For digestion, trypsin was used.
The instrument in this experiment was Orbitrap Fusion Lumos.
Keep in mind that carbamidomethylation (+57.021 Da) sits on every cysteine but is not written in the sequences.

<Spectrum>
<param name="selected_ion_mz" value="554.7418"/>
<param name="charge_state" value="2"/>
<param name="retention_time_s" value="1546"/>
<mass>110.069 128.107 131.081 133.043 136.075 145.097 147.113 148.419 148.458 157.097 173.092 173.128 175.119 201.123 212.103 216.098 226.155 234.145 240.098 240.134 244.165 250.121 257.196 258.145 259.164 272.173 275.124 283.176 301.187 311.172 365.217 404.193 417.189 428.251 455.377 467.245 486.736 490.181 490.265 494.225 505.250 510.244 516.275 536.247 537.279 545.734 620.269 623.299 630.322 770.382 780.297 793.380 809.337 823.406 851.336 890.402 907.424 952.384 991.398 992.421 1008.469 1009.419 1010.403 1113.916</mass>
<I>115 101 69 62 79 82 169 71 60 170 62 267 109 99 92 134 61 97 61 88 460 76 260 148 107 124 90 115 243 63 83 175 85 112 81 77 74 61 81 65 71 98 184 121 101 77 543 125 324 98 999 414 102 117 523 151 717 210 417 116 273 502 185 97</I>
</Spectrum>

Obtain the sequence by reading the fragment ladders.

For the precursor at m/z 554.7418 in charge state 2+, the neutral mass is 1107.469 Da.

Reading from the C-terminal end, the y series starts at water plus a proton (19.018):
y1 147.113: +128.095 = K
y2 244.165: +97.052 = P
y3 404.193: +160.028 = C(+57.02)
y5 620.269: +216.076 = a mass that would fit D + T, or E + S
y6 780.297: +160.028 = C(+57.02)
y7 851.336: +71.039 = A
y8 952.384: +101.048 = T
End of the y ladder to MH+: 156.09 = a mass that would fit R, or G + V

b series, read from the N-terminus, starting from a proton (1.007):
b 157.097: +156.090 = a mass that would fit R, or G + V
b 258.145: +101.048 = T

That gives (156.090 Da)TAC(216.076 Da)CPK; these steps do not settle the rest.

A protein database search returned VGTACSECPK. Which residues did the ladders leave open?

VG accounts for the 156.090 gap (calc. 156.090).
SE accounts for the 216.076 gap (calc. 216.075).
The peptide's calculated mass is 1107.469 Da.

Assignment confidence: very strong, 99%
What each peak is:
780.297	y6
620.269	y5
851.336	y7
244.165	y2
991.398	y9-H2O
952.384	y8
404.193	y3
157.097	b2
147.113	y1
258.145	b3
240.134	b3-H2O
145.097	internal TA-CO
545.734	precursor-H2O^2
311.172	b4-H2O
133.043	C(cam) immonium
173.092	internal TA
226.155	y2-H2O